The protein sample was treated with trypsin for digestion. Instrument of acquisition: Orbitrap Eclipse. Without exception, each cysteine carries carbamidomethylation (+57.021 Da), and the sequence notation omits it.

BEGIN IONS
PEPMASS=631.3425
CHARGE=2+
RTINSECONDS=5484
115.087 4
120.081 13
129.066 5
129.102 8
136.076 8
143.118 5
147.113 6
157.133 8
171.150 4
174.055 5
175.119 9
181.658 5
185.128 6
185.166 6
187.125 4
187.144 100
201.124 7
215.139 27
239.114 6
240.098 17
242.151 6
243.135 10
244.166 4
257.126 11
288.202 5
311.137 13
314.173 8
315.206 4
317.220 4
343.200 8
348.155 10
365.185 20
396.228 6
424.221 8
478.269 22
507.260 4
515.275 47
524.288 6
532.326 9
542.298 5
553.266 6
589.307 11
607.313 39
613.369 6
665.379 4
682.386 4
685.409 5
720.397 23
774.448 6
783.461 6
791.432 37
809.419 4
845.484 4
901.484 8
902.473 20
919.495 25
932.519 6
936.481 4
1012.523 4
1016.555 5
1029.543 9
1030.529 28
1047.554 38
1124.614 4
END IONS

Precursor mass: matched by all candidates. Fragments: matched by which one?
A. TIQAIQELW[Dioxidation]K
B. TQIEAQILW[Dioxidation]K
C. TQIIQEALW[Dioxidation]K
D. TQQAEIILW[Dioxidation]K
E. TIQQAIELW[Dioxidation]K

Answer: E

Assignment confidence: good
Peak identities: y1-H2O+ = 129.102, y1+ = 147.113, internal-AI-CO = 157.133, internal-AI = 185.128, a2+ = 187.144, b2+ = 215.139, internal-IQ = 242.151, internal-IE = 243.135, internal-QQ = 257.126, internal-AIE = 314.173, a3+ = 315.206, b3+ = 343.200, y2-NH3+ = 348.155, y2+ = 365.185, y3+ = 478.269, y8-H2O++ = 515.275, b5-H2O+ = 524.288, b5+ = 542.298, y4-H2O+ = 589.307, y4+ = 607.313, y5+ = 720.397, y6+ = 791.432, y7-H2O+ = 901.484, y7-NH3+ = 902.473, y7+ = 919.495, y8-H2O+ = 1029.543, y8-NH3+ = 1030.529, y8+ = 1047.554